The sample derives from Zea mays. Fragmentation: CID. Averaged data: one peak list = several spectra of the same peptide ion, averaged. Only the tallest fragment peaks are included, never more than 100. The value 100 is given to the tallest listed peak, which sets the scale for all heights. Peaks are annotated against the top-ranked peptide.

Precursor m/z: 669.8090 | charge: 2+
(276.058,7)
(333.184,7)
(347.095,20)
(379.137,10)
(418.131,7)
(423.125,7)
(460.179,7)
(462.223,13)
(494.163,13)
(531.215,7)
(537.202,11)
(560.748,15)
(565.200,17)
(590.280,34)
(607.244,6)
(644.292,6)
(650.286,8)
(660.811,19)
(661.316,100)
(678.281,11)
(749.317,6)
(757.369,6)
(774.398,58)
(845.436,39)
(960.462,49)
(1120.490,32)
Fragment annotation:
333.184 → y3 +SAR
462.223 → y4 +E
590.280 → y5 +Q
661.316 → y6 +A
774.398 → y7 +L
845.436 → y8 +A
960.462 → y9 +D
1120.490 → y10 +C(cam)
560.748 → y10++
379.137 → b3 +AFC(cam)
494.163 → b4 +D
565.200 → b5 +A
678.281 → b6 +L
749.317 → b7 +A
644.292 → y6-NH3
757.369 → y7-NH3
537.202 → a5
650.286 → a6
276.058 → internal C(cam)D
347.095 → internal C(cam)DA
423.125 → internal FC(cam)D
460.179 → internal C(cam)DAL
Top candidate: AFC(cam)DALAQESAR
ID confidence: confident, 99%
Other contenders: n/a
Elemental formula: C55H87N17O20S
Order not fixed by the main ion series: A1-F2, S10-R12